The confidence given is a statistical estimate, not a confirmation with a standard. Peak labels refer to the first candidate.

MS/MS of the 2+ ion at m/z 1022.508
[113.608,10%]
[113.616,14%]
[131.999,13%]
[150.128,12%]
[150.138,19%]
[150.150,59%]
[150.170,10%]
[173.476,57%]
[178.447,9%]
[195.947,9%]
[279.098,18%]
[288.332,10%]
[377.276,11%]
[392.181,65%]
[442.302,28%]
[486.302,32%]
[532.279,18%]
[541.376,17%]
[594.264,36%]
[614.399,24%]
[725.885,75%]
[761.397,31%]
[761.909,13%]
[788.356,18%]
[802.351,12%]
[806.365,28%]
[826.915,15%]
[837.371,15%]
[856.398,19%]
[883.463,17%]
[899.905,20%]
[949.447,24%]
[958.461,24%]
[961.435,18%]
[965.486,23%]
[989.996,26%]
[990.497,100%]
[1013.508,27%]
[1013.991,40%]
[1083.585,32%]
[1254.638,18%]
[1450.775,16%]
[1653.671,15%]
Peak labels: b2 at 279.098, b3 at 392.181, y4 at 486.302, b5 at 594.264, y5 at 614.399, y14(2+) at 725.885, y15(2+) at 761.397, y16(2+) at 826.915, y17(2+) at 883.463, b18(2+) at 949.447, b9 at 961.435, parent-H2O(2+) at 1013.508, parent-NH3(2+) at 1013.991, y10 at 1083.585, y12 at 1254.638, y14 at 1450.775
Peptide candidates: {"DYLMAPVGNPEGADKPNKK": "confident"}
Molecular formula: C89H142N24O29S
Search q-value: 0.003
Protein: Fructose-bisphosphate aldolase (SJAG_01310, B6K0B6)
Protein's organism: Schizosaccharomyces japonicus
Residues whose order the peaks leave open: D1-Y2, P6-V7, G8-N9, P10-D14, P16-K18

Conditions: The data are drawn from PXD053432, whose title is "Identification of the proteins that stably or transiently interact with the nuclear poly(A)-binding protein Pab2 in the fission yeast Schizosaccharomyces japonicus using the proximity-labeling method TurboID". The analysed material came from Schizosaccharomyces japonicus. The study asks which proteins stably or transiently associate with the nuclear poly(A)-binding protein Pab2 in fission yeast Schizosaccharomyces japonicus, as part of work on Pab2's role in centromeric heterochromatin. Biotinylated proteins from a strain expressing Pab2-TurboID were compared with those from the untagged parental strain. Experimental condition: material: vegetative cells; genotype: Pab2-TurboID fusion; treatment: bait: Pab2-TurboID proximity labeling; extract: streptavidin enrichment of biotinylated proteins. The sample was digested using trypsin. Instrument: Orbitrap Fusion (fragmentation by HCD).